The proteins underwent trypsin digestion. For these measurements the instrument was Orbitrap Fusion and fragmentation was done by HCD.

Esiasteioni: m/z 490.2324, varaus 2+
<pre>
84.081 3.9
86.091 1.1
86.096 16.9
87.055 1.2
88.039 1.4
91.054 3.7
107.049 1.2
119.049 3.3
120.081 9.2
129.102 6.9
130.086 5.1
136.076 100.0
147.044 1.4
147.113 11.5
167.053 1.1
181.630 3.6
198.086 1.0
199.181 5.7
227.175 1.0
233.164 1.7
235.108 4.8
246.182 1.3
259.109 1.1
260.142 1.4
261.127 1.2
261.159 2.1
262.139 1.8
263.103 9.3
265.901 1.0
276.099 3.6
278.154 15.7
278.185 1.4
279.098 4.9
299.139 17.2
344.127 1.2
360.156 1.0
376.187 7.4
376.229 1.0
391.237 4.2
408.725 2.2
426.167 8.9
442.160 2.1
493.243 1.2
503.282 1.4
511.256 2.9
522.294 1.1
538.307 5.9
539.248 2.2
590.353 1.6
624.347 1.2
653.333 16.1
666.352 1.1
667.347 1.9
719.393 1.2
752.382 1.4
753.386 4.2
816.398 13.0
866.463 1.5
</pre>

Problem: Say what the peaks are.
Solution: 84.08 imm(K-NH3); 86.10 imm(L/I); 88.04 imm(D); 120.08 imm(F); 129.10 y_1-H2O; 130.09 y_1-NH3; 136.08 imm(Y); 147.11 y_1; 233.16 FI-CO internal; 235.11 DF-CO internal; 260.14 y_2-H2O; 261.13 y_2-NH3; 261.16 FI internal; 263.10 DF internal; 278.15 y_2; 279.10 YD internal; 299.14 a_2; 376.19 DFI internal; 391.24 y_3; 426.17 YDF internal; 442.16 b_3; 538.31 y_4; 539.25 YDFI internal; 653.33 y_5; 816.40 y_6

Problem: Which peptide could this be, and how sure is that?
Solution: YYDFIMK - 99%

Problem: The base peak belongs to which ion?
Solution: Identity of m/z 136.076: imm(Y) - the immonium ion of tyrosine.

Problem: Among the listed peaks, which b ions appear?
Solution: b3.

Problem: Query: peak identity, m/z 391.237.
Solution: m/z 391.237 is identified as y_3, representing the last 3 residues (IMK), charge 1+.

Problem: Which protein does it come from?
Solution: Protein TIC 56, chloroplastic (TIC56, Q7Y1W1), residues 229 to 235; the same sequence is also encoded elsewhere (other genes: 2).